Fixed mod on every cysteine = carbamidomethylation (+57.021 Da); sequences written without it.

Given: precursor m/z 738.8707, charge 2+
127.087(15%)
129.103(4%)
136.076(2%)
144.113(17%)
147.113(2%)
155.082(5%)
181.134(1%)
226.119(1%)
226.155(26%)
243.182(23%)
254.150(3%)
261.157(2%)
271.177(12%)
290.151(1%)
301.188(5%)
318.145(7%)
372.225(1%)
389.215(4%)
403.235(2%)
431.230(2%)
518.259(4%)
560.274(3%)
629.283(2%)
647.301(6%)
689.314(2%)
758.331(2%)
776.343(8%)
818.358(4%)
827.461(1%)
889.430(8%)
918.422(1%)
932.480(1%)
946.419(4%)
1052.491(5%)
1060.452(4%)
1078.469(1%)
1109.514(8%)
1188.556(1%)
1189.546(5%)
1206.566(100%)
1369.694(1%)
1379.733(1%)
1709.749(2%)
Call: K[+43.0058]VPGYLEEEGANK
How sure: fairly high, 85%
Next best: [+43.0058]-KVPGYLEEEGANK - very low, 5%
Positional isomers that this scan does not fully resolve.
Formula: C64H101N17O23
Explained intensity: 80%
Bonds covered: 10 of 12
Measured neutral mass: 1475.727 Da
Order taken from the database: K1-V2, G10-A11
What each peak is under the best match:
- 127.09: int(PG-28)
- 129.10: y1-18
- 136.08: Y immonium
- 144.11: a1
- 147.11: y1
- 155.08: int(PG)
- 243.18: a2
- 254.15: b2-17
- 261.16: y2
- 271.18: b2
- 318.15: int(PGY)
- 389.22: y4
- 431.23: int(PGYL)
- 518.26: y5
- 560.27: int(PGYLE)
- 647.30: y6
- 689.31: int(PGYLEE)
- 758.33: y7-18
- 776.34: y7
- 889.43: y8
- 1052.49: y9
- 1109.51: y10
- 1188.56: y11-18
- 1189.55: y11-17
- 1206.57: y11

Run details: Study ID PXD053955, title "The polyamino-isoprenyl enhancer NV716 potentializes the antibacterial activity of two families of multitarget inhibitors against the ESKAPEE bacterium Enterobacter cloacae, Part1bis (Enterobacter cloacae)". Sample origin: Enterobacter cloacae. The proteins were cleaved with trypsin. Note that the instrument was Q Exactive Plus. Peaks come from MaxQuant's processed lists, in which most multiply charged fragments are given as 1+.